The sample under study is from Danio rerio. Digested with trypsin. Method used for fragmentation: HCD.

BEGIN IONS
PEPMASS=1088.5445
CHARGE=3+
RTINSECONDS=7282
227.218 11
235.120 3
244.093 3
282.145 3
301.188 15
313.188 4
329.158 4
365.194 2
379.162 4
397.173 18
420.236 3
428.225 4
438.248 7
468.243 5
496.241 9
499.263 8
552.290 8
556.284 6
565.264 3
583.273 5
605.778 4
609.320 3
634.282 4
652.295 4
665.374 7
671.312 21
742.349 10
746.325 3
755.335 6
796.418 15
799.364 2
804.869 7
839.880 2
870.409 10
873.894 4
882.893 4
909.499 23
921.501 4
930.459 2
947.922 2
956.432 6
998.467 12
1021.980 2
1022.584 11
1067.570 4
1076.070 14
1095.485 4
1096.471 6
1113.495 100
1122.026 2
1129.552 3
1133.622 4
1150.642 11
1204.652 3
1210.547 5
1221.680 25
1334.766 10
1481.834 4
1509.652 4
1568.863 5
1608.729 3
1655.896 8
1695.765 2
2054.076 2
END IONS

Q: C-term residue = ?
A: K (lysine).

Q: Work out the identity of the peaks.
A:
301.188,y3
438.248,y4
552.290,y5
665.374,y6
796.418,y7
909.499,y8
1022.584,y9
1150.642,y10
1221.680,y11
1334.766,y12
1481.834,y13
1568.863,y14
1655.896,y15
2054.076,y19
1076.070,y20^2
329.158,b3
428.225,b4
499.263,b5
556.284,b6
671.312,b7
742.349,b8
870.409,b9
998.467,b10
1113.495,b11
1210.547,b12
605.778,b12^2
1509.652,b15
755.335,b15^2
1608.729,b16
804.869,b16^2
1695.765,b17
1021.980,b20^2
420.236,y4-H2O
1133.622,y10-NH3
1204.652,y11-NH3
1095.485,b11-H2O
1096.471,b11-NH3
746.325,b15-H2O^2
882.893,b18-H2O^2
956.432,b19-H2O^2
235.120,HP internal
244.093,QD internal
282.145,PPS internal
313.188,IAQ internal
365.194,LNH internal
397.173,DPPS internal
496.241,PPSDV internal
583.273,PPSDVS internal

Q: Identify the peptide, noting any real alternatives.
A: RGDVAGN(+0.98)AQQDPPSDVSSFIAQIIMLNHPGK
Confidence: 0.99

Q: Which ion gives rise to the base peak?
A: The peak at m/z 1113.495 is the ion b11, which here means the first 11 residues (RGDVAGNAQQD), charge 1+.

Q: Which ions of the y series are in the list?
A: y3, y4, y5, y6, y7, y8, y9, y10, y11, y12, y13, y14, y15, y19 and y20.